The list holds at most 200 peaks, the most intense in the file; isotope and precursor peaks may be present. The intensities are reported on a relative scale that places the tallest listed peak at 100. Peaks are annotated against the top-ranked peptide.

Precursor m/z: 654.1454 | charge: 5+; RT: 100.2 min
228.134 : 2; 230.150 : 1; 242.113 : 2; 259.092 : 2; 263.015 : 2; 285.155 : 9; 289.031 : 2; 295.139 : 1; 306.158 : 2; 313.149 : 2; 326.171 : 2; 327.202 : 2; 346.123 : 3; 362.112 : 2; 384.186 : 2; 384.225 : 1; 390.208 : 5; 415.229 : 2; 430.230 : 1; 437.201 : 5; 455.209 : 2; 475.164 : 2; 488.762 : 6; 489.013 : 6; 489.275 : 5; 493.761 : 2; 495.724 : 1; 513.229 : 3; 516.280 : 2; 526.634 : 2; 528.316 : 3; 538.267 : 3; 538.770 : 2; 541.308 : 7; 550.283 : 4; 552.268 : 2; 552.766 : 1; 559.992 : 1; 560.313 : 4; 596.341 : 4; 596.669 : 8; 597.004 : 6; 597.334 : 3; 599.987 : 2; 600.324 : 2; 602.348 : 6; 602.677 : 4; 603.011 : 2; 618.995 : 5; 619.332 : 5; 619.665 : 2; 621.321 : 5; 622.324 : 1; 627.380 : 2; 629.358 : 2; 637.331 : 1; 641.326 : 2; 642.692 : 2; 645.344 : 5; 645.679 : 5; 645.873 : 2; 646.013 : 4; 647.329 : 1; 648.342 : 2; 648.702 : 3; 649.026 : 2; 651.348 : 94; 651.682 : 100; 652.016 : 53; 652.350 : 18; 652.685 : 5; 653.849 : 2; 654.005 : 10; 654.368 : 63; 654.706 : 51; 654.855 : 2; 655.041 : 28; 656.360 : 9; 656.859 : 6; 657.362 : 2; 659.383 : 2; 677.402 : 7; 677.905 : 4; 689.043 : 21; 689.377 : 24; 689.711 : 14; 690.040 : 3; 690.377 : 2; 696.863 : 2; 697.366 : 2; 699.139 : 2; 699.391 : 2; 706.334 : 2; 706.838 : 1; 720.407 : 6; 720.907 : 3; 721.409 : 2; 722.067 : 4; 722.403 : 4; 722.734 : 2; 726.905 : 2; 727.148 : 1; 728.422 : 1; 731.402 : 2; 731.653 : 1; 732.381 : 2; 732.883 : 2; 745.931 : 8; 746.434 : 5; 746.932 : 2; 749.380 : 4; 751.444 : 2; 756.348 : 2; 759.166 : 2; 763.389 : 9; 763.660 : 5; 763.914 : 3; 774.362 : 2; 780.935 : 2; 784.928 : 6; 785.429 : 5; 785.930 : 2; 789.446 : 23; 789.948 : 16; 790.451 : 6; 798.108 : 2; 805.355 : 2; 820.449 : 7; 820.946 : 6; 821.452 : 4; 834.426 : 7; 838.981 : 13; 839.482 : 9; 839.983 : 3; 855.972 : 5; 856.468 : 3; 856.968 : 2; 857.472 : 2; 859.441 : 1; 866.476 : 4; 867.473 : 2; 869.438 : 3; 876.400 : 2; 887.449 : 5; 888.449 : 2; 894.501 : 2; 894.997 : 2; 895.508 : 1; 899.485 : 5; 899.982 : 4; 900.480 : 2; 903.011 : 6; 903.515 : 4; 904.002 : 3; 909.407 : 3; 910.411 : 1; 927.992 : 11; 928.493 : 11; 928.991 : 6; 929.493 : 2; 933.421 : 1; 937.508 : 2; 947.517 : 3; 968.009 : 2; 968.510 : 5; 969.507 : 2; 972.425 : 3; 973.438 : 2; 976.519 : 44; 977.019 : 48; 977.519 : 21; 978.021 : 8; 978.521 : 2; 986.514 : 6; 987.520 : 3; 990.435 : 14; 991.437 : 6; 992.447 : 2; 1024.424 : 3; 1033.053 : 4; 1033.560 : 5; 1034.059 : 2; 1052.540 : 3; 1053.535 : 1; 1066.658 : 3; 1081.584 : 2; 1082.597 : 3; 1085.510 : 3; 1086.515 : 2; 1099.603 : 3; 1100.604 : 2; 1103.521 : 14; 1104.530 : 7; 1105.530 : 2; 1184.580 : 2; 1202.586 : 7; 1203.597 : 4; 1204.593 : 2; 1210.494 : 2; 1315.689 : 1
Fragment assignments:
390.208: y4
489.275: y5
560.313: y6
659.383: y7
656.360: y13²⁺
720.407: y14²⁺
784.928: y15²⁺
820.449: y16²⁺
855.972: y17²⁺
899.485: y18²⁺
599.987: y18³⁺
927.992: y19²⁺
618.995: y19³⁺
976.519: y20²⁺
651.348: y20³⁺
1033.053: y21²⁺
689.043: y21³⁺
1082.597: y22²⁺
722.067: y22³⁺
346.123: b3
475.164: b4
805.355: b7
876.400: b8
933.421: b9
990.435: b10
495.724: b10²⁺
1103.521: b11
552.268: b11²⁺
1202.586: b12
1315.689: b13
968.009: y20-NH3²⁺
972.425: b10-H2O
1085.510: b11-H2O
1184.580: b12-H2O
228.134: internal-GGI
230.150: internal-TK
242.113: internal-PGS
259.092: internal-EE
313.149: internal-PGSA
327.202: internal-GGIV
384.186: internal-PGSAA
513.229: internal-PGSAAE
552.766: b11²⁺+i
600.324: y18³⁺+i
619.332: y19³⁺+i
619.665: y19³⁺+2i
651.682: y20³⁺+i
652.016: y20³⁺+2i
652.350: y20³⁺+3i
656.859: y13²⁺+i
657.362: y13²⁺+2i
689.377: y21³⁺+i
689.711: y21³⁺+2i
690.040: y21³⁺+3i
720.907: y14²⁺+i
721.409: y14²⁺+2i
722.403: y22³⁺+i
722.734: y22³⁺+2i
785.429: y15²⁺+i
785.930: y15²⁺+2i
820.946: y16²⁺+i
821.452: y16²⁺+2i
856.468: y17²⁺+i
856.968: y17²⁺+2i
857.472: y17²⁺+3i
899.982: y18²⁺+i
900.480: y18²⁺+2i
928.493: y19²⁺+i
928.991: y19²⁺+2i
929.493: y19²⁺+3i
968.510: y20-NH3²⁺+i
977.019: y20²⁺+i
977.519: y20²⁺+2i
978.021: y20²⁺+3i
991.437: b10+i
992.447: b10+2i
1033.560: y21²⁺+i
1034.059: y21²⁺+2i
1086.515: b11-H2O+i
1104.530: b11+i
1105.530: b11+2i
1203.597: b12+i
1204.593: b12+2i
Proposed sequence: SEEETKTAGGIVLPGSAAEKPNRGEVVAVGTGR, near certain, 99%
Modifications: none
Calculated monoisotopic mass: 3265.6902 Da
Precursor error: +0.1 ppm
Explained intensity: 57%
Cleavages seen: 20 of 32
Protein match: Co-chaperonin GroES (groES, P30720)
Protein positions: 15-47
Species: Pseudomonas aeruginosa
Neutral mass: 3265.691 Da
Order taken from the database: S1-E3, T5-T7, P21-V26, G30-R33

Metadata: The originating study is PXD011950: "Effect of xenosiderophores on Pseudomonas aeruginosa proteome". This sample is of Pseudomonas aeruginosa PAO1 origin. Experimental condition: strain: PAO1; material: cell lysate; medium: iron-starvation medium. The digestion used trypsin. Spectrometer: Q Exactive.